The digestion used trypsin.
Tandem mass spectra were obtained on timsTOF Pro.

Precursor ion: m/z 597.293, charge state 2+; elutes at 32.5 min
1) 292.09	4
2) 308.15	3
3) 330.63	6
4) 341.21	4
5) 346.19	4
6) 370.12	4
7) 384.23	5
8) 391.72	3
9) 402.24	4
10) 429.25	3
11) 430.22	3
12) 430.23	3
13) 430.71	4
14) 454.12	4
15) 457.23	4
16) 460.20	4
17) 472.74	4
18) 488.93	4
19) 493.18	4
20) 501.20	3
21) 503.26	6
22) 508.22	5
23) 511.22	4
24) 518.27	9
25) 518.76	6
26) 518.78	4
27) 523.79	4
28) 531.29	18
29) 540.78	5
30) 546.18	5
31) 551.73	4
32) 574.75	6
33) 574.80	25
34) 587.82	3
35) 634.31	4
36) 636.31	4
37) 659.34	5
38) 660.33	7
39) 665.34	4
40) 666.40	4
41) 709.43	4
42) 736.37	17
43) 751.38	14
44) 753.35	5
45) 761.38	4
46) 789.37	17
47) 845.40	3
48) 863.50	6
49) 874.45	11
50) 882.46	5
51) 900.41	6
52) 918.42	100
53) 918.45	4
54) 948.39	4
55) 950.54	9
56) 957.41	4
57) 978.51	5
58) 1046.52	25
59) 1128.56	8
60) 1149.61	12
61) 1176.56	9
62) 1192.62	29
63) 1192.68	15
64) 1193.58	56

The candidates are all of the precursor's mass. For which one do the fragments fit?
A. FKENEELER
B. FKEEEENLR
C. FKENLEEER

B - FKEEEENLR. Matches among the b and y ions: 3 for A, 6 for B and 4 for C.

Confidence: near certain, 99%
Assignments: 402.24 y3, 531.29 y4, 660.33 y5, 789.37 y6, 900.41 y7-H2O, 918.42 y7, 1046.52 y8, 1193.58 precursor